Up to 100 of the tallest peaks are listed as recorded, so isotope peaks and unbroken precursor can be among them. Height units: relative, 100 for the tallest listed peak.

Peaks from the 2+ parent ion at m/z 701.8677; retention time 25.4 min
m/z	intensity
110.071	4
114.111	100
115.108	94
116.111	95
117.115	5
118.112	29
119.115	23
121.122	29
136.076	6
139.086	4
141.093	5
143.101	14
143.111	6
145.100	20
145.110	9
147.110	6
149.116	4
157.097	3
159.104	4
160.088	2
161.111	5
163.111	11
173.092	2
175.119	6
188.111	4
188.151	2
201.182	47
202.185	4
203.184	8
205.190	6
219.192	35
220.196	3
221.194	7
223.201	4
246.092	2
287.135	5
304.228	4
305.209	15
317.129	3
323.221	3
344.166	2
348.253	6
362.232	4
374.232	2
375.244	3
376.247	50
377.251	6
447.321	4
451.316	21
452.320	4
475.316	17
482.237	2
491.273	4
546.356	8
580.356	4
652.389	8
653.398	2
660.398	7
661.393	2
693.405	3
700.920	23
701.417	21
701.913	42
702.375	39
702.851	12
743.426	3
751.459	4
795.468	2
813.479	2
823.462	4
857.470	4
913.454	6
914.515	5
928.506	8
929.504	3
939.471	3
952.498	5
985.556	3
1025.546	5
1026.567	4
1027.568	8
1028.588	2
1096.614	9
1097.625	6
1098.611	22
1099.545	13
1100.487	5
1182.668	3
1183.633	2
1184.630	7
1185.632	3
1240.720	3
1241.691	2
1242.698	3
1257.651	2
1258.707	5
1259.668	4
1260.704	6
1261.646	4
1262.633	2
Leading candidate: TANMAYVSNK[+304.2054] - 90%
Modifications: an iTRAQ 8-plex tag on K10
Calculated mass: 1401.7229 Da
Mass error: -1.5 ppm
Precursor neutral mass: 1401.721 Da
Labelled peaks:
114.111	reporter ion
115.108	reporter ion
116.111	reporter ion
117.115	reporter ion
118.112	reporter ion
119.115	reporter ion
121.122	reporter ion
136.076	imm. Y
173.092	b(2)
287.135	b(3)
305.209	intact tag
451.316	y(1)
452.320	y(1) iso1
652.389	y(3)
653.398	y(3) iso1
751.459	y(4)
914.515	y(5)
985.556	y(6)

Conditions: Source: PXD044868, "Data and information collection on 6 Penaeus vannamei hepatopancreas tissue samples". Taxonomy: Penaeus vannamei. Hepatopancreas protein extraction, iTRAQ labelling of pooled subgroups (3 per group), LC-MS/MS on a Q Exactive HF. Conditions of this sample: material: hepatopancreas; treatment: white spot syndrome virus infection; time: 12 h post infection. The protein sample was treated with trypsin for digestion. The measurements were made on Q Exactive HF.